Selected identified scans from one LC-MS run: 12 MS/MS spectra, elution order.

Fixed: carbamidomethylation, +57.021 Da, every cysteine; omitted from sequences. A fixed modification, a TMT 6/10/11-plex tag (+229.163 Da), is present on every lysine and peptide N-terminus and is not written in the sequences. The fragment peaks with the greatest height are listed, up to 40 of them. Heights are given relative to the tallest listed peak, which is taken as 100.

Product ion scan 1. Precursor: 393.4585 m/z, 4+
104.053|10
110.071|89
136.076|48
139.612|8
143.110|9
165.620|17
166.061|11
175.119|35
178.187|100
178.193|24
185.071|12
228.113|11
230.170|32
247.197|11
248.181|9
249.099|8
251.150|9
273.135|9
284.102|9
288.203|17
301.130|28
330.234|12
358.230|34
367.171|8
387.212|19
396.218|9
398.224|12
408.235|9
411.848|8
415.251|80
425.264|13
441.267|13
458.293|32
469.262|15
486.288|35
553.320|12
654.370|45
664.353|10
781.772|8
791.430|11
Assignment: QGAMYHTQHLR
Confidence: 99%
Next best: n/a
Chemical formula: C65[13C]4H108N21[15N]O18S
Calculated monoisotopic mass: 1569.8037 Da
Cleavages seen: 9 of 10
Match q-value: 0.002
Species: Homo sapiens
Neutral mass: 1569.805 Da
Matched peaks:
104.053  immonium M
110.071  immonium H
136.076  immonium Y
175.119  y(1)
230.170  whole tag
251.150  internal HL
273.135  internal YH-CO
288.203  y(2)
301.130  internal YH
330.234  a(1)
358.230  b(1)
367.171  internal HTQ
387.212  y(6)-H2O++
396.218  y(6)++
398.224  b(2)-NH3
408.235  y(3)-NH3
415.251  b(2)
425.264  y(3)
458.293  a(3)
469.262  b(3)-NH3
486.288  b(3)
553.320  y(4)
654.370  y(5)
791.430  y(6)

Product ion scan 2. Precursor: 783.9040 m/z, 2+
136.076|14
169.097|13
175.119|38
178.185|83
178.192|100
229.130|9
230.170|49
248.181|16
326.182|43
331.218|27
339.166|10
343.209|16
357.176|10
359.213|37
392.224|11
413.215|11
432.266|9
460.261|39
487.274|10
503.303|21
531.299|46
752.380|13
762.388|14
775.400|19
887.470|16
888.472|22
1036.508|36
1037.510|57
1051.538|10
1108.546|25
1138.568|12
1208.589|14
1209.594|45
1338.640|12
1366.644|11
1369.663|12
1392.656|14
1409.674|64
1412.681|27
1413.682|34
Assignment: ETAPTSAYSSPAR
Confidence: 99%
Next best: n/a
Chemical formula: C64[13C]4H108N17[15N]O24
Calculated monoisotopic mass: 1565.7888 Da
Cleavages seen: 6 of 12
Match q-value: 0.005
Species: Homo sapiens
Neutral mass: 1565.793 Da
Matched peaks:
136.076  immonium Y
175.119  y(1)
229.130  y(2)-NH3
230.170  whole tag
326.182  y(3)-NH3
331.218  a(1)
343.209  y(3)
357.176  internal APTS
359.213  b(1)
413.215  y(4)-NH3
432.266  a(2)
460.261  b(2)
503.303  a(3)
531.299  b(3)
887.470  b(7)
1036.508  y(10)
1208.589  y(12)

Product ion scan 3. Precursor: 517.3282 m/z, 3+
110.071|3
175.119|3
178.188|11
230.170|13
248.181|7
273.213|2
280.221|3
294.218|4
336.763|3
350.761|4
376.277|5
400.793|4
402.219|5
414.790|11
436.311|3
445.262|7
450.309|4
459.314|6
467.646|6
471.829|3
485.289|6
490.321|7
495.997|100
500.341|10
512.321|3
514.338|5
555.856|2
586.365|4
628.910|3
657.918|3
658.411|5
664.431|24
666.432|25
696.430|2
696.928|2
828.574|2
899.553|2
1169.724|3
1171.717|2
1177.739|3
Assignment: KLQAQM(+15.99)K
Confidence: 90%
Next best: n/a
Chemical formula: C60[13C]12H127N14[15N]3O17S
Calculated monoisotopic mass: 1548.9630 Da
Cleavages seen: 6 of 6
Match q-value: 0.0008
Neutral mass: 1548.963 Da
Matched peaks:
230.170  whole tag
294.218  b(1)++
350.761  b(2)++
376.277  y(1)
414.790  b(3)++
450.309  b(4)++
459.314  y(2)-CH4SO
495.997  parent-CH4SO+++
514.338  b(5)++
658.411  y(4)-CH4SO
828.574  b(3)
899.553  y(6)-CH4SO

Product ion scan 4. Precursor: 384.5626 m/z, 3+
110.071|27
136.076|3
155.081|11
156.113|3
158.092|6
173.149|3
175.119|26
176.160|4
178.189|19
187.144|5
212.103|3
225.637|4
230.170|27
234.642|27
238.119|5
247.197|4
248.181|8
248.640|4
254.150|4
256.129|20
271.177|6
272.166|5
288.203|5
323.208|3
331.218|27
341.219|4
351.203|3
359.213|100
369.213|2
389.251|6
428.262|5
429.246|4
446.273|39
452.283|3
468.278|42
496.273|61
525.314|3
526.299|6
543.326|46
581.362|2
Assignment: EHIPGTLR
Confidence: 99%
Next best: n/a
Chemical formula: C48[13C]4H87N14[15N]O14
Calculated monoisotopic mass: 1150.6661 Da
Cleavages seen: 7 of 7
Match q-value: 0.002
Species: Homo sapiens
Neutral mass: 1150.666 Da
Matched peaks:
110.071  immonium H
155.081  internal PG
158.092  y(1)-NH3
175.119  y(1)
230.170  whole tag
238.119  internal PGT-H2O
248.640  b(2)++
256.129  internal PGT
271.177  y(2)-NH3
272.166  y(5)++
288.203  y(2)
331.218  a(1)
359.213  b(1)
369.213  internal IPGT
389.251  y(3)
428.262  y(4)-H2O
429.246  y(4)-NH3
446.273  y(4)
468.278  a(2)
496.273  b(2)
525.314  y(5)-H2O
526.299  y(5)-NH3
543.326  y(5)
581.362  a(3)

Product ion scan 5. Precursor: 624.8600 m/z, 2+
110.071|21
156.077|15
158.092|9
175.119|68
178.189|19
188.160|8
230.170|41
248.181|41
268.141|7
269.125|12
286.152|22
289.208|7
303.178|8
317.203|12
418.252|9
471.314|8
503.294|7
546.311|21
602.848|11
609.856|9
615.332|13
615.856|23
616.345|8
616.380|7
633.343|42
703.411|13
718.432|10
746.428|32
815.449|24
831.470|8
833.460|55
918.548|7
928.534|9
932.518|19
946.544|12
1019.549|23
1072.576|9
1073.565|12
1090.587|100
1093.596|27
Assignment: STQSLSLQR
Confidence: 99%
Next best: n/a
Chemical formula: C49[13C]4H94N15[15N]O18
Calculated monoisotopic mass: 1247.7037 Da
Cleavages seen: 8 of 8
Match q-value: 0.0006
Species: Homo sapiens
Neutral mass: 1247.705 Da
Matched peaks:
158.092  y(1)-NH3
175.119  y(1)
230.170  whole tag
286.152  y(2)-NH3
289.208  a(1)
303.178  y(2)
317.203  b(1)
418.252  b(2)
503.294  y(4)
546.311  b(3)
615.332  b(4)-H2O
615.856  parent-H2O++
616.345  parent-NH3++
616.380  y(5)
633.343  b(4)
703.411  y(6)
718.432  a(5)
746.428  b(5)
815.449  b(6)-H2O
831.470  y(7)
833.460  b(6)
918.548  a(7)
928.534  b(7)-H2O
932.518  y(8)
946.544  b(7)

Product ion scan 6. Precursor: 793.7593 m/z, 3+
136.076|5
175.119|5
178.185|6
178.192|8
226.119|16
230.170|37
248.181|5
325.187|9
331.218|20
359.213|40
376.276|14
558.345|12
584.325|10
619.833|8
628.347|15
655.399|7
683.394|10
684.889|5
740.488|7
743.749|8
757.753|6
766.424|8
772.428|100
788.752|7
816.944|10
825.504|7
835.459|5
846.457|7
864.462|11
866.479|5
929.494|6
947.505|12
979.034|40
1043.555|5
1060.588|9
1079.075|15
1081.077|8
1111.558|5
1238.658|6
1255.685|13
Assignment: EPQVYTLPPSREEM(+15.99)TK
Confidence: 90%
Next best: n/a
Chemical formula: C99[13C]8H173N23[15N]2O33S
Calculated monoisotopic mass: 2378.2557 Da
Cleavages seen: 7 of 15
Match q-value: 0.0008
Neutral mass: 2378.256 Da
Matched peaks:
136.076  immonium Y
230.170  whole tag
325.187  internal PQV
331.218  a(1)
359.213  b(1)
376.276  y(1)
584.325  b(3)
655.399  a(4)
683.394  b(4)
772.428  parent-CH4SO+++
846.457  b(5)
929.494  b(6)-H2O
947.505  b(6)
1043.555  b(7)-NH3
1060.588  b(7)
1255.685  y(9)-CH4SO

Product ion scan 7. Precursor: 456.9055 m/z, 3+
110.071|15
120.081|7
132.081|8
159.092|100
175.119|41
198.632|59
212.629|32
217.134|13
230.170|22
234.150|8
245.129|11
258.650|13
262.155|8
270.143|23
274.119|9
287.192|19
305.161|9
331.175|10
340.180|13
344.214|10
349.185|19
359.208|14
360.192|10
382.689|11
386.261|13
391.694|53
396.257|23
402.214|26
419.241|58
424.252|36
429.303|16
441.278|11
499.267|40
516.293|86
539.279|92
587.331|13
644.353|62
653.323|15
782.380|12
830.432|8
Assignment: GHDWGAPPFR
Confidence: 99%
Next best: n/a
Chemical formula: C61[13C]4H90N17[15N]O15
Calculated monoisotopic mass: 1367.6938 Da
Cleavages seen: 8 of 9
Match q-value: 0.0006
Species: Homo sapiens
Neutral mass: 1367.695 Da
Matched peaks:
110.071  immonium H
120.081  immonium F
159.092  immonium W
175.119  y(1)
212.629  b(2)++
217.134  internal PF-CO
230.170  whole tag
245.129  internal PF
258.650  y(4)++
270.143  b(3)++
287.192  b(1)
305.161  y(2)-NH3
382.689  b(5)-H2O++
391.694  b(5)++
396.257  a(2)
402.214  y(3)-NH3
419.241  y(3)
424.252  b(2)
499.267  y(4)-NH3
516.293  y(4)
539.279  b(3)
587.331  y(5)
644.353  y(6)
782.380  b(5)
830.432  y(7)

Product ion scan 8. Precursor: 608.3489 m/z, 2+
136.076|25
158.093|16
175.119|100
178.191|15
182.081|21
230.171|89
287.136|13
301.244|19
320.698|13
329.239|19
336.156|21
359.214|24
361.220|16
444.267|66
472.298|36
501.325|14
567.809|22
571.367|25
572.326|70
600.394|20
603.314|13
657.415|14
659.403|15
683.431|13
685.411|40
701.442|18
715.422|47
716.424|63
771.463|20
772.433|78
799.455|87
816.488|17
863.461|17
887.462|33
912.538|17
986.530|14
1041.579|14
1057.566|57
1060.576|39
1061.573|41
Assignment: VDQLNLER
Confidence: 99%
Next best: n/a
Chemical formula: C49[13C]4H91N14[15N]O17
Calculated monoisotopic mass: 1214.6822 Da
Cleavages seen: 7 of 7
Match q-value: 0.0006
Species: Homo sapiens
Neutral mass: 1214.683 Da
Matched peaks:
158.093  y(1)-NH3
175.119  y(1)
230.171  whole tag
287.136  y(2)-NH3
301.244  a(1)
329.239  b(1)
444.267  b(2)
572.326  b(3)
657.415  a(4)
685.411  b(4)
771.463  a(5)
772.433  y(6)
799.455  b(5)
887.462  y(7)
912.538  b(6)
1041.579  b(7)

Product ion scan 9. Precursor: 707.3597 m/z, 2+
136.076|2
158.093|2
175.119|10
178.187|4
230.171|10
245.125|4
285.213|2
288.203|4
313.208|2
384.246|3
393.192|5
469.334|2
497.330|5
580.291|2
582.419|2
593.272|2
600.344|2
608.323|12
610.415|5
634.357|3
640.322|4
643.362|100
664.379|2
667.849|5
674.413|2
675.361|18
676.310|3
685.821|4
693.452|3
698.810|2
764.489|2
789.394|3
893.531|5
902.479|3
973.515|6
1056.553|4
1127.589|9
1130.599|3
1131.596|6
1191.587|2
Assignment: M(+15.99)ALLM(+15.99)AEMSR
Confidence: 90%
Next best: n/a
Chemical formula: C55[13C]4H105N14[15N]O18S3
Calculated monoisotopic mass: 1412.7029 Da
Cleavages seen: 4 of 9
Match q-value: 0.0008
Species: Homo sapiens
Neutral mass: 1412.705 Da
Matched peaks:
158.093  y(1)-NH3
175.119  y(1)
230.171  whole tag
245.125  y(2)-NH3
384.246  b(2)-CH4SO
393.192  y(3)
497.330  b(3)-CH4SO
593.272  y(5)
610.415  b(4)-CH4SO
674.413  b(4)
675.361  parent-CH4SO++
676.310  y(6)-CH4SO
789.394  y(7)-CH4SO
902.479  y(8)-CH4SO
973.515  y(9)-CH4SO

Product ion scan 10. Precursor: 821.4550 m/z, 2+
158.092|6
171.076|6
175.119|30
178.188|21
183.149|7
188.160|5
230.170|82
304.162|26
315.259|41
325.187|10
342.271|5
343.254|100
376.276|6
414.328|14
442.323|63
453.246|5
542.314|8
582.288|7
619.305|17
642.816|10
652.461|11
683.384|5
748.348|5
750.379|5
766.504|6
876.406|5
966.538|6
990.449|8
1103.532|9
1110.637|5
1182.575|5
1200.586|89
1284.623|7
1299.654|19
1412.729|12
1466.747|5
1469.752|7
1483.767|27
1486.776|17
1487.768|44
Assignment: LVPLNQESVEER
Confidence: 99%
Next best: n/a
Chemical formula: C68[13C]4H121N18[15N]O24
Calculated monoisotopic mass: 1640.8936 Da
Cleavages seen: 10 of 11
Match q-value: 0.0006
Species: Homo sapiens
Neutral mass: 1640.895 Da
Matched peaks:
158.092  y(1)-NH3
175.119  y(1)
230.170  whole tag
304.162  y(2)
315.259  a(1)
325.187  internal PLN
343.254  b(1)
414.328  a(2)
442.323  b(2)
453.246  internal PLNQ
582.288  internal PLNQE
619.305  y(5)
652.461  b(4)
748.348  y(6)
766.504  b(5)
876.406  y(7)
990.449  y(8)
1103.532  y(9)
1110.637  b(8)
1182.575  y(10)-H2O
1200.586  y(10)
1299.654  y(11)

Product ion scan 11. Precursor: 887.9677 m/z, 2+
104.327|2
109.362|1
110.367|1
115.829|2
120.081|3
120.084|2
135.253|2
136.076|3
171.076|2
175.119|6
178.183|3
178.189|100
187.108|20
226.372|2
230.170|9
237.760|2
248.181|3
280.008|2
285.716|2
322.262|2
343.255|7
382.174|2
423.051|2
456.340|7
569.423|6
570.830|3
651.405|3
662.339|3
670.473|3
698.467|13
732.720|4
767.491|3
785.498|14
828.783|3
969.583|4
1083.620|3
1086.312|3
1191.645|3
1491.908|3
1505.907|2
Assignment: LIIESPSNTSSTEPA
Confidence: 99%
Next best: n/a
Chemical formula: C73[13C]4H128N17[15N]O29
Calculated monoisotopic mass: 1773.9199 Da
Cleavages seen: 8 of 14
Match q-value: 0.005
Species: Homo sapiens
Neutral mass: 1773.921 Da
Matched peaks:
187.108  y(2)
230.170  whole tag
343.255  b(1)
456.340  b(2)
569.423  b(3)
670.473  a(4)
698.467  b(4)
767.491  b(5)-H2O
785.498  b(5)
969.583  b(7)
1083.620  b(8)

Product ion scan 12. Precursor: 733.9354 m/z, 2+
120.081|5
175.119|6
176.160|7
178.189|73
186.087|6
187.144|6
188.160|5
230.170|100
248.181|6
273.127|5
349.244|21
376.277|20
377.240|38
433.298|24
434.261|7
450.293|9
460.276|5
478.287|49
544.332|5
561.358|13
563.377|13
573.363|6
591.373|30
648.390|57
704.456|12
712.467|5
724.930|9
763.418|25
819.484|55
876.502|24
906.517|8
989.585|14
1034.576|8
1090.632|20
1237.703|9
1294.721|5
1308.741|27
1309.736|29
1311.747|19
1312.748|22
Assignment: FTILDSQGK
Confidence: 99%
Next best: n/a
Chemical formula: C61[13C]8H113N13[15N]2O19
Calculated monoisotopic mass: 1465.8546 Da
Cleavages seen: 8 of 8
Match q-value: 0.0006
Species: Homo sapiens
Neutral mass: 1465.856 Da
Matched peaks:
120.081  immonium F
186.087  internal QG
230.170  whole tag
349.244  a(1)
376.277  y(1)
377.240  b(1)
433.298  y(2)
450.293  a(2)
460.276  b(2)-H2O
478.287  b(2)
544.332  y(3)-NH3
561.358  y(3)
563.377  a(3)
573.363  b(3)-H2O
591.373  b(3)
648.390  y(4)
704.456  b(4)
724.930  parent-H2O++
763.418  y(5)
819.484  b(5)
876.502  y(6)
906.517  b(6)
989.585  y(7)
1034.576  b(7)
1090.632  y(8)

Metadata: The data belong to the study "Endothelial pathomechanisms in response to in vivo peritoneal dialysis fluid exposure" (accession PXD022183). Organism: Homo sapiens. Enzymatic digestion was performed using trypsin. Instrument = Q Exactive; fragmentation = HCD.